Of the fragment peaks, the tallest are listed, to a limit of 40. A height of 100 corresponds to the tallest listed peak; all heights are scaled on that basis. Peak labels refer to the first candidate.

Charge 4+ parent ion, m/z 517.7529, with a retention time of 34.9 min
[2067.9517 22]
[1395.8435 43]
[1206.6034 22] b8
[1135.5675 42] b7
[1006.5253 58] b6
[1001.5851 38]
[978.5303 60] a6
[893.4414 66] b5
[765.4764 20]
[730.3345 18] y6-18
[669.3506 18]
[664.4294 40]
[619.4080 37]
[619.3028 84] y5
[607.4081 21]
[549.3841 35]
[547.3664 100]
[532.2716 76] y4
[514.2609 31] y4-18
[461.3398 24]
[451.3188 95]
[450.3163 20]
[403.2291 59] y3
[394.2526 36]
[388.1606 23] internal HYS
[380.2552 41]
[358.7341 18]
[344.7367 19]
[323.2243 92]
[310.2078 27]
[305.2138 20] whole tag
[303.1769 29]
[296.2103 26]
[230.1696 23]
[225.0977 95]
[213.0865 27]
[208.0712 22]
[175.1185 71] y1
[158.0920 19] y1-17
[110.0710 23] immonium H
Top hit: (+304.21)-SHYSNIEANESEEVR
Probability correct: 0.99
Elemental formula: C80[13C]7H135N23[15N]2O33
Calculated mass: 2066.9830 Da
Precursor error: -0.2 ppm
Explained intensity: 41%
Backbone bonds with an ion: 8 of 14
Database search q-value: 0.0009
Protein match: Calpain small subunit 1 (Capns1, O88456)
Position in protein: 85-99
Observed mass: 2066.982 Da
Order taken from the database: S1-N5, N9-E10, E13-V14

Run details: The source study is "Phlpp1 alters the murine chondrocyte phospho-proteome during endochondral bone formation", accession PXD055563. Species: Mus musculus. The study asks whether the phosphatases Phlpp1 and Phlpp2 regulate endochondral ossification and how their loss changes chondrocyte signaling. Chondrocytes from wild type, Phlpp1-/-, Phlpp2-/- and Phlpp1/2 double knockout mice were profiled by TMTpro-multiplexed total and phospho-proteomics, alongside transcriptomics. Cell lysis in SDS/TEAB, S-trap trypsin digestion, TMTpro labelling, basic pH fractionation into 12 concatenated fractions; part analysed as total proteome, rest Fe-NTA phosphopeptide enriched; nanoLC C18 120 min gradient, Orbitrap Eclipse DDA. Conditions of this sample: material: chondrocytes; extract: total protein (unenriched); fraction: 12. Enzyme used for proteolysis: trypsin.